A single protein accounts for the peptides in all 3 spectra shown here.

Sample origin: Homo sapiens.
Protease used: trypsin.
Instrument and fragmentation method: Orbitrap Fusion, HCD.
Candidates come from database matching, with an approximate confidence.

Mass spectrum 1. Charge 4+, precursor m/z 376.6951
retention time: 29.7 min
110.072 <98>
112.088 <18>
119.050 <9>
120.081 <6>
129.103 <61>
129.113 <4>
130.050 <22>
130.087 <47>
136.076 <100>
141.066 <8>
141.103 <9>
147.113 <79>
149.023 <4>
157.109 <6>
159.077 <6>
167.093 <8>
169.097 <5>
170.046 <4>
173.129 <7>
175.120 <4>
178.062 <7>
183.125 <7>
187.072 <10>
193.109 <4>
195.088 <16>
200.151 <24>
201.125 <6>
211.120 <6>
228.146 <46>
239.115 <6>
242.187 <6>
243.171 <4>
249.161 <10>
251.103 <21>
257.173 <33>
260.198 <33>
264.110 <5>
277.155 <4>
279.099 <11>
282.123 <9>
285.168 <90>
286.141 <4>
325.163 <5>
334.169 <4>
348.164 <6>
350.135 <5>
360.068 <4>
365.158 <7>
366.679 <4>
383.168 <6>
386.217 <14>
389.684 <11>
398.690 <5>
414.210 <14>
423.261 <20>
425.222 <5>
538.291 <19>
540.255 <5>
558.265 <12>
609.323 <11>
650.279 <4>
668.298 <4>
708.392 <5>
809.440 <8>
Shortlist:
1. RAGESGHTVADYLK | 0.99
Fragment assignments: 147.113 = y1+ | 260.198 = y2+ | 423.261 = y3+ | 538.291 = y4+ | 609.323 = y5+ | 708.392 = y6+ | 809.440 = y7+ | 228.146 = b2+ | 285.168 = b3+ | 414.210 = b4+ | 558.265 = b6+ | 348.164 = b7++ | 398.690 = b8++ | 129.103 = y1-H2O+ | 130.087 = y1-NH3+ | 242.187 = y2-H2O+ | 243.171 = y2-NH3+ | 211.120 = b2-NH3+ | 540.255 = b6-H2O+ | 389.684 = b8-H2O++ | 129.113 = a1+ | 200.151 = a2+ | 257.173 = a3+ | 386.217 = a4+ | 159.077 = int(GE-CO) | 167.093 = int(GH-CO) | 173.129 = int(TV-CO) | 187.072 = int(GE) | 195.088 = int(GH) | 201.125 = int(TV) | 239.115 = int(HT) | 249.161 = int(YL-CO) | 251.103 = int(DY-CO) | 264.110 = int(SGH-H2O) | 277.155 = int(YL) | 279.099 = int(DY) | 282.123 = int(SGH) | 286.141 = int(VAD) | 350.135 = int(ADY) | 383.168 = int(SGHT) | 110.072 = imm. H | 112.088 = imm. R-NH3 | 136.076 = imm. Y

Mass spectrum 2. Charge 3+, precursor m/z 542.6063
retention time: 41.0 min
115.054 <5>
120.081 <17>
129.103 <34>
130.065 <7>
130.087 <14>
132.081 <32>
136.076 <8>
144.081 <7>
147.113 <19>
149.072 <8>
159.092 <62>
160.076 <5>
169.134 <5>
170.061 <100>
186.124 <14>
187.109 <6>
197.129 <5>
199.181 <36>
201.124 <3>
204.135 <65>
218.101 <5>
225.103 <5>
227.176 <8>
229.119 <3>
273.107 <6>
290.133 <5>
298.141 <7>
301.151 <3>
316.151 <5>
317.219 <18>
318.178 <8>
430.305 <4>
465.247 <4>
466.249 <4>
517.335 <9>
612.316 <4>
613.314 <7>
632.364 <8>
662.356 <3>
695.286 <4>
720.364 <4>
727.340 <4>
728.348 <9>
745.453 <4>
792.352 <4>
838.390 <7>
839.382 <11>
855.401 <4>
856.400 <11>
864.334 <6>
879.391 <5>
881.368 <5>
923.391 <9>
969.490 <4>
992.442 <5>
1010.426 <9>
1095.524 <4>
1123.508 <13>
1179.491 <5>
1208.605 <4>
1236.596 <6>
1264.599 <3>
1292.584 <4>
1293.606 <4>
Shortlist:
1. WMDRYEIDSLIGK | 0.99
Fragment assignments: 147.113 = y1+ | 204.135 = y2+ | 317.219 = y3+ | 430.305 = y4+ | 517.335 = y5+ | 632.364 = y6+ | 745.453 = y7+ | 720.364 = y12++ | 881.368 = b6+ | 129.103 = y1-H2O+ | 130.087 = y1-NH3+ | 186.124 = y2-H2O+ | 187.109 = y2-NH3+ | 864.334 = b6-NH3+ | 1179.491 = b9-NH3+ | 1292.584 = b10-NH3+ | 290.133 = a2+ | 298.141 = int(IDS-H2O) | 316.151 = int(IDS) | 136.076 = imm. Y | 159.092 = imm. W

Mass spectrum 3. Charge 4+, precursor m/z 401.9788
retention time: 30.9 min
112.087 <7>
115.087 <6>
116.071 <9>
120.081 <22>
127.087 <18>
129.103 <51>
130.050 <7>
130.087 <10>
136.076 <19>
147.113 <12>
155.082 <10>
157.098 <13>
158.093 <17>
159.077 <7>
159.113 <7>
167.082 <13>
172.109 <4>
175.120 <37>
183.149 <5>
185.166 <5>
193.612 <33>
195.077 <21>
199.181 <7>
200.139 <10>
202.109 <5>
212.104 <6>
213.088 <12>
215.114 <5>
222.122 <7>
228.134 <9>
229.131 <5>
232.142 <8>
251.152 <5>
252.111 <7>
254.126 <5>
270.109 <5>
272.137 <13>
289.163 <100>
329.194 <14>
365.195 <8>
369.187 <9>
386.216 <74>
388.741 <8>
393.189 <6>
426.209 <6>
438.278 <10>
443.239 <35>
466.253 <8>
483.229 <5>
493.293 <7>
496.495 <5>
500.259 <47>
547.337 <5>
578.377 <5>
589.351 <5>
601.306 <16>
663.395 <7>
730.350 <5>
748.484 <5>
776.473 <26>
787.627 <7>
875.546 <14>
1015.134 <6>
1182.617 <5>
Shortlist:
1. KLHNILGVETGGPGGR | 0.99
Fragment assignments: 175.120 = y1+ | 232.142 = y2+ | 289.163 = y3+ | 386.216 = y4+ | 193.612 = y4++ | 443.239 = y5+ | 222.122 = y5++ | 500.259 = y6+ | 601.306 = y7+ | 730.350 = y8+ | 127.087 = b3+++ | 493.293 = b4+ | 776.473 = b7+ | 388.741 = b7++ | 875.546 = b8+ | 438.278 = b8++ | 158.093 = y1-NH3+ | 215.114 = y2-NH3+ | 272.137 = y3-NH3+ | 369.187 = y4-NH3+ | 426.209 = y5-NH3+ | 483.229 = y6-NH3+ | 589.351 = b5-NH3+ | 748.484 = a7+ | 129.103 = int(GV-CO) | 155.082 = int(GP) | 157.098 = int(GV) | 159.077 = int(TG) | 200.139 = int(NI-CO) | 212.104 = int(GGP) | 228.134 = int(NI) | 251.152 = int(LH) | 252.111 = int(HN) | 365.195 = int(LHN) | 112.087 = imm. R-NH3

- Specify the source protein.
  Dual specificity tyrosine-phosphorylation-regulated kinase 1A (DYRK1A, Q13627).

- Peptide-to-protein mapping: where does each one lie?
  WMDRYEIDSLIGK (155-167), KLHNILGVETGGPGGR (422-437), RAGESGHTVADYLK (438-451).

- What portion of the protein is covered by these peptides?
  Residues covered: 43; residues in the protein: 763; coverage: 6%.